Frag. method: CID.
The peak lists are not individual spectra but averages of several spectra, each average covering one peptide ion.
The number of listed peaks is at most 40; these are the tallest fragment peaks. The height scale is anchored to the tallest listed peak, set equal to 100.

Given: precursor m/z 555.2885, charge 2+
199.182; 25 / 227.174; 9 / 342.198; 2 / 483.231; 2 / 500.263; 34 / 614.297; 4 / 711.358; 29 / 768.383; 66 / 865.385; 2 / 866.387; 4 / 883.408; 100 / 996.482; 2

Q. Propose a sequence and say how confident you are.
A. {"LIDGPNPNNR": "secure, 99%"}

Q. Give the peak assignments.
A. a2 = 199.18; b2 = 227.17; b3 = 342.20; y4-NH3 = 483.23; y4 = 500.26; y5 = 614.30; y6 = 711.36; y7 = 768.38; y8-H2O = 865.39; y8-NH3 = 866.39; y8 = 883.41; y9 = 996.48

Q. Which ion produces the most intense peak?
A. The ion y8 gives the peak at m/z 883.408; it corresponds to the last 8 residues (DGPNPNNR), charge 1+.